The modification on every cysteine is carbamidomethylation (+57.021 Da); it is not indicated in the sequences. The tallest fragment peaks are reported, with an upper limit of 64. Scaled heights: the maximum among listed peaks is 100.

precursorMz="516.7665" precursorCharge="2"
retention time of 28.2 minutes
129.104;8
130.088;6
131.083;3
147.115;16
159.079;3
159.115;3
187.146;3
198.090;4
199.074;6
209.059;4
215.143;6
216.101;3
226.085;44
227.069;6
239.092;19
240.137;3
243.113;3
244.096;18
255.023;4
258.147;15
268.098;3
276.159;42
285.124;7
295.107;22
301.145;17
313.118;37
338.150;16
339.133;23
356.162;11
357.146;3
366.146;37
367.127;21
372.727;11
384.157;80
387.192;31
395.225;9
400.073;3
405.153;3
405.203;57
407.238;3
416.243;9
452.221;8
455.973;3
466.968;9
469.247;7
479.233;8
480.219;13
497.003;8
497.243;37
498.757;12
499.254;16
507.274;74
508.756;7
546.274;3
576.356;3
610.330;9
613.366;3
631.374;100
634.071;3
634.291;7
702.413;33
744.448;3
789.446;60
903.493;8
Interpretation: Q[Deamidated]NSALLEEK 0.99
Mods: deamidation on Q1; Intensity explained: 60%; Organism: Homo sapiens
Assigned peaks: 129.104 -> y1-H2O, 130.088 -> y1-NH3, 131.083 -> internal-SA-CO, 147.115 -> y1, 159.079 -> internal-SA, 216.101 -> a2, 226.085 -> b2-H2O, 227.069 -> b2-NH3, 244.096 -> b2, 258.147 -> y2-H2O, 276.159 -> y2, 313.118 -> b3-H2O, 384.157 -> b4-H2O, 387.192 -> y3-H2O, 395.225 -> y7^2, 405.203 -> y3, 497.243 -> b5-H2O, 610.330 -> b6-H2O, 613.366 -> y5-H2O, 631.374 -> y5, 702.413 -> y6, 789.446 -> y7, 903.493 -> y8

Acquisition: Origin (species): Homo sapiens. Proteins were subjected to digestion with trypsin. Peptides were fragmented with HCD.